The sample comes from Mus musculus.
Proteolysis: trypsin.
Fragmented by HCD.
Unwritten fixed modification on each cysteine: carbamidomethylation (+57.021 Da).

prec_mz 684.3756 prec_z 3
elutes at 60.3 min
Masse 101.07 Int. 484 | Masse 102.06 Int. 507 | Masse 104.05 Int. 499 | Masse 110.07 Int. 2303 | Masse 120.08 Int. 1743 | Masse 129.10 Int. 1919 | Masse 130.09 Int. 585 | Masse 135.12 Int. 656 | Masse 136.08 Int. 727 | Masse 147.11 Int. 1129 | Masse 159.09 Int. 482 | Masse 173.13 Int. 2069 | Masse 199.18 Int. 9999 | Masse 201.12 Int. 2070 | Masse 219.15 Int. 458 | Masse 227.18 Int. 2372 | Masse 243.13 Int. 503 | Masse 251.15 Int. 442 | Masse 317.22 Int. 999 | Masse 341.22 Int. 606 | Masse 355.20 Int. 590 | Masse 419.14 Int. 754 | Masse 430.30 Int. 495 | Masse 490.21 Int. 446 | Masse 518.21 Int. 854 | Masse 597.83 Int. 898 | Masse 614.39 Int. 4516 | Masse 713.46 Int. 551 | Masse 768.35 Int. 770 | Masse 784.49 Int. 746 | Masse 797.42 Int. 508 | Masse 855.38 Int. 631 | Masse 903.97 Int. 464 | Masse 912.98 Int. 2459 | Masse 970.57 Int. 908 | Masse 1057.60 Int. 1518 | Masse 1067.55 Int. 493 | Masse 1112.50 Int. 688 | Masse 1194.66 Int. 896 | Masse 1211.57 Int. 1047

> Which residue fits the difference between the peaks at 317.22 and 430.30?
It works out to 113.08, which fits leucine or isoleucine (L/I) (residue mass 113.08).

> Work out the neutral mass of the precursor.
(m/z − 1.00728) × 3 = 2050.105 Da.

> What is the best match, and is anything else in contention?
  LISSEDVLHSWAVPSLGLK (0.99)

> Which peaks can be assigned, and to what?
199.18 [a2], 614.39 [y6], 912.98 [y17++], 227.18 [b2], 110.07 [imm. H], 201.12 [int. IS], 173.13 [int. IS-CO], 129.10 [y1-H2O], 1057.60 [y10], 147.11 [y1], 317.22 [y3], 970.57 [y9], 597.83 [y11++], 1194.66 [y11], 419.14 [int. SSED], 784.49 [y8], 355.20 [int. AVPS], 130.09 [y1-NH3], 713.46 [y7], 102.06 [imm. E], 430.30 [y4], 159.09 [imm. W], 903.97 [y17-H2O++], 251.15 [int. LH]

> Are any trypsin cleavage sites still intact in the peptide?
Missed sites: 0.

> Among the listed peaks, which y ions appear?
y1, y3, y4, y6, y7, y8, y9, y10, y11 and y17.

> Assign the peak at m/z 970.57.
Peak at m/z 970.57, assigned y9: the last 9 residues (WAVPSLGLK), charge 1+.

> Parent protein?
Cytochrome c oxidase subunit 2 (Mtco2, P00405), residues 153 to 171; it is shared, with other genes numbering 1.